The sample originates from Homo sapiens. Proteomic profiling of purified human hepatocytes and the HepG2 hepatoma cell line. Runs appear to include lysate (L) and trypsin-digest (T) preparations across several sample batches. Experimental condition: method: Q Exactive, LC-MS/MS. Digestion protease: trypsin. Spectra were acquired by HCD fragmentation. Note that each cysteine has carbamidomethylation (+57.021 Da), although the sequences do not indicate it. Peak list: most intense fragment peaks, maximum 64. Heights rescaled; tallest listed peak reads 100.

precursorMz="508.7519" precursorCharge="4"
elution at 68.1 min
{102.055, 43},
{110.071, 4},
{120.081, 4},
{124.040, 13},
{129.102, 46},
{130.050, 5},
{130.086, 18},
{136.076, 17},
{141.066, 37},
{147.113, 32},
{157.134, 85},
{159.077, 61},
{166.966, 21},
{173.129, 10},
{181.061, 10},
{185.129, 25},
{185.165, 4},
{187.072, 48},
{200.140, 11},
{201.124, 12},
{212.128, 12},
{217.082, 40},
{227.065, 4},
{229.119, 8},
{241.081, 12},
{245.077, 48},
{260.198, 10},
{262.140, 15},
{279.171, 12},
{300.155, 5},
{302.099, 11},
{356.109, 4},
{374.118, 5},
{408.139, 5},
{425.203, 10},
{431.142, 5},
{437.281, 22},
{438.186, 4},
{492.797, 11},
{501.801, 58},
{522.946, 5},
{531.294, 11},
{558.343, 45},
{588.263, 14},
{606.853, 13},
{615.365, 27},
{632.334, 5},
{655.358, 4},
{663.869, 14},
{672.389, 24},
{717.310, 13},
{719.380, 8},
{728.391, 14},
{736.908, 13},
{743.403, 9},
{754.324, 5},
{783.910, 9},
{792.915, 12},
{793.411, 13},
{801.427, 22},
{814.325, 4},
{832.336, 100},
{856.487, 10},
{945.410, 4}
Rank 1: GEDEEENNLEVRETKIK
Confidence: 99%
Mods: none | Elemental formula: C83H138N24O35 | Theoretical neutral mass: 2030.9756 Da | Explained intensity: 47% | Bond coverage: 11 of 16 | Taxon: Homo sapiens | Observed mass: 2030.978 Da
Assignments:
{102.055, 43} imm(E),
{110.071, 4} n/a,
{120.081, 4} n/a,
{124.040, 13} n/a,
{129.102, 46} y1-H2O,
{130.050, 5} n/a,
{130.086, 18} y1-NH3,
{136.076, 17} n/a,
{141.066, 37} n/a,
{147.113, 32} y1,
{157.134, 85} n/a,
{159.077, 61} a2,
{166.966, 21} n/a,
{173.129, 10} n/a,
{181.061, 10} n/a,
{185.129, 25} n/a,
{185.165, 4} n/a,
{187.072, 48} b2,
{200.140, 11} n/a,
{201.124, 12} n/a,
{212.128, 12} n/a,
{217.082, 40} n/a,
{227.065, 4} n/a,
{229.119, 8} n/a,
{241.081, 12} n/a,
{245.077, 48} n/a,
{260.198, 10} y2,
{262.140, 15} n/a,
{279.171, 12} n/a,
{300.155, 5} n/a,
{302.099, 11} b3,
{356.109, 4} int EDE-H2O,
{374.118, 5} int EDE,
{408.139, 5} n/a,
{425.203, 10} n/a,
{431.142, 5} b4,
{437.281, 22} y7++,
{438.186, 4} n/a,
{492.797, 11} y8-H2O++,
{501.801, 58} y8++,
{522.946, 5} n/a,
{531.294, 11} n/a,
{558.343, 45} y9++,
{588.263, 14} n/a,
{606.853, 13} y10-NH3++,
{615.365, 27} y10++,
{632.334, 5} n/a,
{655.358, 4} n/a,
{663.869, 14} y11-NH3++,
{672.389, 24} y11++,
{717.310, 13} n/a,
{719.380, 8} n/a,
{728.391, 14} y12-NH3++,
{736.908, 13} y12++,
{743.403, 9} n/a,
{754.324, 5} n/a,
{783.910, 9} n/a,
{792.915, 12} y13-NH3++,
{793.411, 13} y13-NH3++ M+1,
{801.427, 22} y13++,
{814.325, 4} n/a,
{832.336, 100} n/a,
{856.487, 10} n/a,
{945.410, 4} n/a